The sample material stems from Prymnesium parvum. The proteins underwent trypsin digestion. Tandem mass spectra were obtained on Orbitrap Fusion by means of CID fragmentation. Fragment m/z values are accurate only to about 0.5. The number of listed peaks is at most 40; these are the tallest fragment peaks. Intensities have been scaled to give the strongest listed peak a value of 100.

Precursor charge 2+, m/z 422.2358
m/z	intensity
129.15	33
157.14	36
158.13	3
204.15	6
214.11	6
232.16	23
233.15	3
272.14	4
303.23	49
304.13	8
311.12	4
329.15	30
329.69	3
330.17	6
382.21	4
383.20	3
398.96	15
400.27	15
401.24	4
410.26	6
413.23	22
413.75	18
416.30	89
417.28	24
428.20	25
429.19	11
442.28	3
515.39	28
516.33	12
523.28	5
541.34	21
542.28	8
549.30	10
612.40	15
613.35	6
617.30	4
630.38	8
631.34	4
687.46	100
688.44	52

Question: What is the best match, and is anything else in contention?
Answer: GVGDVIAGR
P(correct): 99%

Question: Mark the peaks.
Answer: 687.46 y7 | 416.30 y4 | 688.44 y7 isotope | 303.23 y3 | 157.14 b2 | 129.15 a2 | 329.15 b4 | 515.39 y5 | 428.20 b5 | 417.28 y4 isotope | 232.16 y2 | 413.23 parent-H2O++ | 541.34 b6 | 400.27 a5 | 612.40 b7 | 516.33 y5 isotope | 542.28 b6 isotope | 630.38 y6 | 410.26 b5-H2O | 214.11 b3 | 523.28 b6-H2O | 311.12 b4-H2O | 631.34 y6 isotope

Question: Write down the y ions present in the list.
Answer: y2, y3, y4, y5, y6 and y7.